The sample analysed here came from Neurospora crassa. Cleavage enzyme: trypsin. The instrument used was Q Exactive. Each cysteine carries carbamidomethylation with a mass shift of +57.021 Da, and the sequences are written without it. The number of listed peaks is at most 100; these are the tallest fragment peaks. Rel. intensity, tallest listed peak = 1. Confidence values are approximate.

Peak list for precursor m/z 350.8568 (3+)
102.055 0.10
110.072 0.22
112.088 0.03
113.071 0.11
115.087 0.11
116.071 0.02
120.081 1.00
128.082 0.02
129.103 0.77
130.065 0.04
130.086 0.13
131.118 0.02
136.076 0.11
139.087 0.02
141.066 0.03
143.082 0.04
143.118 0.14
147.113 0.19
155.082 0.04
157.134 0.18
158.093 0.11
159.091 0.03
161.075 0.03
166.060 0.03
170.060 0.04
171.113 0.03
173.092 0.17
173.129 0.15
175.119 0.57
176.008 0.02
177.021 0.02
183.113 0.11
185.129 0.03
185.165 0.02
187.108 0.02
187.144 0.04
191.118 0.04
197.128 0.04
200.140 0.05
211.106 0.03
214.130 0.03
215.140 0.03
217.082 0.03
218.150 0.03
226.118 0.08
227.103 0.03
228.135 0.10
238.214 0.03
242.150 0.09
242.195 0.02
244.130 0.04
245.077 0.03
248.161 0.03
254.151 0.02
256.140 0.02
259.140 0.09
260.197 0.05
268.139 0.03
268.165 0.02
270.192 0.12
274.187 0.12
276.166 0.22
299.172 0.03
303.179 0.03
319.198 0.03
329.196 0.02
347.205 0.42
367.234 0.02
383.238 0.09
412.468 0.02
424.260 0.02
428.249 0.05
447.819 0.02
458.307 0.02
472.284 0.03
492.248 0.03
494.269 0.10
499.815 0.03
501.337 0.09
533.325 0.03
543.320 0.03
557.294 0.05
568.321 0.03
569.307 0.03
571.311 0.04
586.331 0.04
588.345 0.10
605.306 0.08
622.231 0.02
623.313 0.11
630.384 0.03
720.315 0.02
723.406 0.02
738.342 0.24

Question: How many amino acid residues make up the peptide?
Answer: It contains 9 residues.

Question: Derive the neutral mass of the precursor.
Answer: That works out to 1049.549 Da: (m/z − 1.00728) × 3.

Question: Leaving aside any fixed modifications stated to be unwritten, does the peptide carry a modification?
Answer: Nope.

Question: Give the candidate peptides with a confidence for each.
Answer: ALKDEFATR [99%]

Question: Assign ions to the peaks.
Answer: {"y1": 175.119, "y2": 276.166, "y3": 347.205, "y4": 494.269, "y5": 623.313, "y6": 738.342, "b2": 185.129, "b4": 428.249, "b5": 557.294, "y1-17": 158.093, "y2-17": 259.140, "y3-18": 329.196, "y5-18": 605.306, "a2": 157.134, "int. AT-18": 155.082, "int. AT": 173.092, "int. DE-28": 217.082, "int. KD": 244.130, "int. DE": 245.077, "Imm-E": 102.055, "Imm-R-17": 112.088, "Imm-F": 120.081}